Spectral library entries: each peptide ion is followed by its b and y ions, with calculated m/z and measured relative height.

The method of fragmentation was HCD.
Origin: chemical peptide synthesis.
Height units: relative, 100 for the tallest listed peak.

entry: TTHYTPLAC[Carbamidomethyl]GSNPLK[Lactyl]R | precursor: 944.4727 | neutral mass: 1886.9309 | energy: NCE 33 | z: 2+
Peak m/z;abundance (%);Ion
175.12;28;y1
340.16;100;b3
375.24;3;y2
488.32;3;y3
503.22;41;b4
585.37;15;y4
604.27;35;b5
701.33;8;b6
786.45;3;y6
843.47;15;y7
885.45;3;b8

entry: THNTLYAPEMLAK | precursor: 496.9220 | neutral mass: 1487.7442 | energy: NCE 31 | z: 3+
Peak m/z;abundance (%);Ion
147.11;99;y1
166.12;1;y3^2
218.15;13;y2
227.61;2;b4^2
239.11;36;b2
284.15;7;b5^2
296.16;1;y5^2
331.23;18;y3
344.69;76;y6^2
353.16;12;b3
380.21;6;y7^2
454.20;63;b4
461.74;1;y8^2
462.27;26;y4
567.29;65;b5
591.32;19;y5
688.37;100;y6
730.35;47;b6
759.41;40;y7
801.39;7;b7
898.44;1;b8
922.47;60;y8

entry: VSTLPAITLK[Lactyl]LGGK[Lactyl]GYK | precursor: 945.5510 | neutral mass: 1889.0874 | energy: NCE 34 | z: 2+
Peak m/z;abundance (%);Ion
147.11;13;y1
187.11;7;b2
288.16;26;b3
310.18;5;y2
367.20;18;y3
401.24;3;b4
567.31;8;y4
569.33;3;b6
624.34;20;y5
681.36;63;y6
745.43;6;y13^2
794.44;53;y7
994.56;39;y8
1107.64;27;y9
1208.69;61;y10
1321.77;21;y11
1323.79;4;b13
1392.81;14;y12
1489.86;100;y13

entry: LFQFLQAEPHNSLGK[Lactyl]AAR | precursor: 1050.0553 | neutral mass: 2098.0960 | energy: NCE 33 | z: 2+
Peak m/z;abundance (%);Ion
175.12;8;y1
246.16;2;y2
261.16;15;b2
317.19;5;y3
389.22;40;b3
513.28;3;y9^2
536.29;13;b4
561.80;4;y10^2
574.33;7;y5
649.37;6;b5
687.41;6;y6
774.45;9;y7
888.49;14;y8
1025.55;4;y9
1122.60;100;y10
1251.64;21;y11
1322.68;37;y12
1450.74;25;y13
1563.82;16;y14
1710.89;7;y15

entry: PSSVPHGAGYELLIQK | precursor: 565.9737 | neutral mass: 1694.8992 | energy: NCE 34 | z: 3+
Peak m/z;abundance (%);Ion
138.09;7;y2^2
147.11;100;y1
185.09;57;b2
272.12;18;b3
275.17;71;y2
303.16;38;b6^2
331.67;45;b7^2
371.19;37;b4
388.26;43;y3
468.25;38;b5
477.23;9;b10^2
501.34;19;y4
541.75;64;b11^2
598.29;47;b12^2
605.30;11;b6
614.42;12;y5
614.84;35;y11^2
663.36;72;y12^2
743.47;14;y6
799.93;32;y15^2
963.55;39;y8
1034.59;22;y9
1082.49;69;b11
1091.61;78;y10
1195.57;52;b12
1228.67;12;y11
1308.66;20;b13
1325.72;25;y12

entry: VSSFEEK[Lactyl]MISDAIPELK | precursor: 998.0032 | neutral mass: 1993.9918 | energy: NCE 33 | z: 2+
Peak m/z;abundance (%);Ion
147.11;6;y1
187.11;3;b2
260.20;24;y2
274.14;1;b3
389.24;3;y3
486.29;100;y4
550.25;1;b5
599.38;6;y5
670.41;6;y6
679.29;2;b6
785.44;3;y7
872.47;12;y8
879.41;4;b7
985.56;11;y9
1010.45;2;b8
1116.60;11;y10
1123.53;1;b9
1316.71;5;y11
1325.59;1;b11
1445.76;3;y12
1574.80;2;y13

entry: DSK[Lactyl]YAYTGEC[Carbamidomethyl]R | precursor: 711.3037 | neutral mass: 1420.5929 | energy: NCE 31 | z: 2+
Peak m/z;abundance (%);Ion
175.12;55;y1
403.18;100;b3
451.20;8;b7^2
521.21;4;y4
544.23;1;b9^2
566.25;7;b4
637.28;4;b5
653.79;2;y10^2
785.32;1;y6
800.35;1;b6
901.39;1;b7

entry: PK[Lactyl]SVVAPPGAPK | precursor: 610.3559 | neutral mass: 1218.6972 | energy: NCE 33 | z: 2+
Peak m/z;abundance (%);Ion
147.11;45;y1
244.17;65;y2
298.18;61;b2
315.20;4;y3
372.22;3;y4
376.22;4;b7^2
385.21;34;b3
469.28;11;y5
484.28;22;b4
561.83;2;y11^2
566.33;100;y6
583.34;12;b5
637.37;33;y7
654.38;17;b6
736.44;30;y8
835.50;15;y9
922.54;65;y10
976.55;11;b10
1122.65;9;y11

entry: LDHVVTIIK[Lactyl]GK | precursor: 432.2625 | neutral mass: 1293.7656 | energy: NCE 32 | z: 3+
Peak m/z;abundance (%);Ion
147.11;8;y1
204.13;41;y2
229.12;5;b2
233.13;1;b4^2
259.17;14;y4^2
282.66;1;b5^2
315.71;1;y5^2
333.18;9;b6^2
366.18;29;b3
366.24;1;y6^2
404.25;83;y3
465.25;26;b4
517.33;100;y4
564.31;21;b5
591.35;2;y10^2
630.42;18;y5
731.47;6;y6
778.45;5;b7
830.53;2;y7
891.53;1;b8
929.60;1;y8

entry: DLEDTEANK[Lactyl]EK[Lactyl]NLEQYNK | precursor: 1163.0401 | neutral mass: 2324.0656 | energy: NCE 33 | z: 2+
Peak m/z;abundance (%);Ion
229.12;82;b2
261.16;45;y2
424.22;63;y3
552.28;65;y4
574.24;53;b5
681.32;100;y5
794.40;65;y6
908.45;59;y7
1108.56;55;y8
1237.61;78;y9
1437.72;47;y10
1551.76;68;y11

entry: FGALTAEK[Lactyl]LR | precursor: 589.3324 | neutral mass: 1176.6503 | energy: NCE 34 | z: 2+
Peak m/z;abundance (%);Ion
175.12;24;y1
205.10;52;b2
276.13;47;b3
288.20;8;y2
389.22;2;b4
395.23;1;y6^2
451.77;1;y7^2
488.32;12;y3
490.27;2;b5
617.36;22;y4
688.40;45;y5
789.45;100;y6
902.53;32;y7
973.57;14;y8
1030.59;20;y9